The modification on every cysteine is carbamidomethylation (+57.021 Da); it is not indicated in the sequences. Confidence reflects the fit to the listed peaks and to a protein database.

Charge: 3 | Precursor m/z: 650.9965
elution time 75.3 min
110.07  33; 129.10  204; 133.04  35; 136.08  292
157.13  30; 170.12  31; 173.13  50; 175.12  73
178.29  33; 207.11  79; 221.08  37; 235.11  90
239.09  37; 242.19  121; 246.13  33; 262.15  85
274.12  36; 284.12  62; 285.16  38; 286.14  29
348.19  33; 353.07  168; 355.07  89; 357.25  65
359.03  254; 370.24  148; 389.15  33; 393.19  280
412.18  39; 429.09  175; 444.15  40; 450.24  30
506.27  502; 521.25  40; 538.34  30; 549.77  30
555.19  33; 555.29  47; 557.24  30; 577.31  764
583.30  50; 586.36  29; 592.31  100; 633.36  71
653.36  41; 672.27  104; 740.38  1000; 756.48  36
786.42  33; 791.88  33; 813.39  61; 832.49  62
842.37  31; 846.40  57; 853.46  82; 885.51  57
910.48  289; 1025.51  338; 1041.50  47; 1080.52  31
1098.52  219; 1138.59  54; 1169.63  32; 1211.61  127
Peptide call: LKQPADCLDGLYALMSR
Match confidence: 99%
Mods: only the fixed ones | Theoretical neutral mass: 1949.9703 Da | Intensity explained: 74% | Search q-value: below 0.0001 | Order not fixed by the main ion series: L1-K2, P4-A5
Fragment matches: 133.04 immonium C(cam), 136.08 immonium Y, 175.12 y1, 207.11 internal YA-CO, 235.11 internal YA, 242.19 b2, 246.13 internal CL-CO, 262.15 y2, 274.12 internal CL, 284.12 internal PAD, 286.14 internal LDG, 348.19 internal LYA, 370.24 b3, 389.15 internal DCL, 393.19 y3, 412.18 internal QPAD, 444.15 internal PADC, 506.27 y4, 521.25 b9++, 538.34 b5, 549.77 b10++, 557.24 internal PADCL, 577.31 y5, 653.36 b6, 672.27 internal PADCLD, 740.38 y6, 813.39 b7, 846.40 y15-H2O++, 853.46 y7, 910.48 y8, 1025.51 y9, 1041.50 b9, 1080.52 b10-H2O, 1098.52 b10, 1138.59 y10, 1211.61 b11

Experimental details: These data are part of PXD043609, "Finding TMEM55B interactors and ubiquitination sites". Species of origin: Homo sapiens. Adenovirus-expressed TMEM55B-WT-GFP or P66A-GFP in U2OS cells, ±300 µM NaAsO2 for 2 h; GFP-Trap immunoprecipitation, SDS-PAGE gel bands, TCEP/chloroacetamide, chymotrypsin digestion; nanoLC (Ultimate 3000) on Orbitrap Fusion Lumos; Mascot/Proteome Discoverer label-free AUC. Sample details: strain: U2OS; material: cells; genotype: overexpression of TMEM55B-GFP; extract: GFP immunoprecipitation, gel bands. Spectra were acquired by HCD fragmentation; the instrument was Orbitrap Fusion Lumos.